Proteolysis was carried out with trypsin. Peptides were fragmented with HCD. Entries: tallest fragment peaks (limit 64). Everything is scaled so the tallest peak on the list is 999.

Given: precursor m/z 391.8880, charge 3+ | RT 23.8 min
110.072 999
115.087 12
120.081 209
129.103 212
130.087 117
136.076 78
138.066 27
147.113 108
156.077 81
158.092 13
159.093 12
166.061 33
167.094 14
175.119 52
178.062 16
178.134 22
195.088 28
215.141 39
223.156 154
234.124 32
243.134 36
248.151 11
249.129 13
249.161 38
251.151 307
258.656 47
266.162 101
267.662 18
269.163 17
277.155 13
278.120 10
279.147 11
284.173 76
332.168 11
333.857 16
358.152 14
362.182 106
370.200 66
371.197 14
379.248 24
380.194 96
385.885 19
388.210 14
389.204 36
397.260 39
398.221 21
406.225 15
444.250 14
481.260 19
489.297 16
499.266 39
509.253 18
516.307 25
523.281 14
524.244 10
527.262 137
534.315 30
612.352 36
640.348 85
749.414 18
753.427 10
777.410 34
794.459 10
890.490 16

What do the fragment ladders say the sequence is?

Charge 3+ and m/z 391.8880 put the neutral mass of the precursor at 1172.642 Da.

Series: y; read from: C-terminus; start: water plus a proton (19.018):
y1 147.113: +128.095 = K
y2 284.173: +137.060 = H
y3 397.260: +113.087 = L/I
y4 534.315: +137.055 = H
End of the y ladder to MH+: 639.33 = a stretch of undetermined residues

In the b series, reading runs from the N-terminus and begins at a proton (1.007):
b2 251.151: +250.144 = a gap that may be H + L/I (this step gives no order)
b3 380.194: +129.043 = E
b4 527.262: +147.068 = F
b5 640.348: +113.086 = L/I
b6 777.410: +137.062 = H
b7 890.490: +113.080 = L/I
Interval from the last b ion to the full peptide (MH+ less H2O): 265.15 = a gap that may be H + K (this step gives no order)

What the steps support is (250.144 Da)EFLHLHK; they leave the rest open. Leu and Ile weigh the same, so both are written L.

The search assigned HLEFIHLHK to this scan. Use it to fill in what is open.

The gap of 250.144 is HL, calculated 250.143.
The whole peptide comes to 1172.645 Da, against 1172.642 measured.

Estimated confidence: very high
Matched peaks: y1 (147.113) | y2 (284.173) | y3 (397.260) | y4 (534.315) | y4 2+ (267.662) | b2 (251.151) | b3 (380.194) | b4 (527.262) | b5 (640.348) | b6 (777.410) | b6 2+ (389.204) | b7 (890.490) | y1-H2O (129.103) | y1-NH3 (130.087) | y2-H2O (266.162) | y3-H2O (379.248) | y4-H2O (516.307) | b3-H2O (362.182) | b4-H2O (509.253) | a2 (223.156) | a4 (499.266) | a5 (612.352) | a6 (749.414) | parent-H2O 3+ (385.885) | internal LE-CO (215.141) | internal LE (243.134) | internal HLH (388.210) | internal FIH (398.221) | H immonium (110.072) | F immonium (120.081)